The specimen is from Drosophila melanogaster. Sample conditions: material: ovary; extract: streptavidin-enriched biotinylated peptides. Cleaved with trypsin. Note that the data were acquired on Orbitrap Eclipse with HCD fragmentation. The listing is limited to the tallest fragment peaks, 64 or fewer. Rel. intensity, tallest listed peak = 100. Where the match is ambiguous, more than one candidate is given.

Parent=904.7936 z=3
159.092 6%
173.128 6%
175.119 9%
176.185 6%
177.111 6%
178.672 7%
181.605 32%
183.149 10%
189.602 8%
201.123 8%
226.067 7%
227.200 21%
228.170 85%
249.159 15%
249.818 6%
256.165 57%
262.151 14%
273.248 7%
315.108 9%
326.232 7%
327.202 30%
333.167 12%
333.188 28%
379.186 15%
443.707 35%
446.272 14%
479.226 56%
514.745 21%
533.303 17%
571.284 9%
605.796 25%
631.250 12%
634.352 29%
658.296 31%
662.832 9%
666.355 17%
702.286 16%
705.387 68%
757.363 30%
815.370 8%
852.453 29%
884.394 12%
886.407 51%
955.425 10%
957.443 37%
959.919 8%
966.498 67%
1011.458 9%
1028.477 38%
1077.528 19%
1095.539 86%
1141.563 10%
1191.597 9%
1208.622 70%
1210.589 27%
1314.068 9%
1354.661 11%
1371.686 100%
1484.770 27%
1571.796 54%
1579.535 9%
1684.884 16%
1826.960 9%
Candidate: [Carbamidomethyl]-VVAGGGC[Carbamidomethyl]VEAALSIYLENFATSLASR
Estimated confidence: tentative
Fragment annotation:
173.128: int LS-28
175.119: y1
201.123: int LS
228.170: a2
256.165: b2
262.151: y2
327.202: b3
333.188: y3
446.272: y4
533.303: y5
634.352: y6
658.296: b7
705.387: y7
757.363: b8
852.453: y8
886.407: b9
957.443: b10
966.498: y9
1028.477: b11
1077.528: y10-18
1095.539: y10
1141.563: b12
1191.597: y11-17
1208.622: y11
1210.589: b13-18
1354.661: y12-17
1371.686: y12
1484.770: y13
1571.796: y14
1684.884: y15
1826.960: y17